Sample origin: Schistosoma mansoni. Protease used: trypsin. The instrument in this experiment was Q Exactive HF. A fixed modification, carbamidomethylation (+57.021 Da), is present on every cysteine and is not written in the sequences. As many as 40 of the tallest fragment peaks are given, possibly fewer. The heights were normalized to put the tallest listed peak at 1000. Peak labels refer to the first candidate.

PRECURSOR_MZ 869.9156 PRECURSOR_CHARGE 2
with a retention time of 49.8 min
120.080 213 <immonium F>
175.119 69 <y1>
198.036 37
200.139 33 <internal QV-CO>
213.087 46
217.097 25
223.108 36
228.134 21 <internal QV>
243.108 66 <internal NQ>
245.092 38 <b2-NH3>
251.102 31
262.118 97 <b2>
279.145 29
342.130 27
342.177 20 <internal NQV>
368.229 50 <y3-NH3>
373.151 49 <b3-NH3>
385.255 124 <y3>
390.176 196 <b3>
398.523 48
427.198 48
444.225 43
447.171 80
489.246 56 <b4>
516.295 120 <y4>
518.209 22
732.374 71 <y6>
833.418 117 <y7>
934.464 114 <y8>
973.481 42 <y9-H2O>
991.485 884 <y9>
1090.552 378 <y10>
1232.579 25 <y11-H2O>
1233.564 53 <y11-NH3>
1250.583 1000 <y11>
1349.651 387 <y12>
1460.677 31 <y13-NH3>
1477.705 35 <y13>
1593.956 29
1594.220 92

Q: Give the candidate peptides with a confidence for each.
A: FNQVCVGTTSEMPLR - 99%

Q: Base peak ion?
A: The peak at m/z 1250.583 is the ion y11, which here means the last 11 residues (CVGTTSEMPLR), charge 1+.

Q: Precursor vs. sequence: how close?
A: Compared with the calculated m/z (869.9162), the error amounts to -0.7 ppm.

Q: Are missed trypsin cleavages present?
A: Zero missed sites.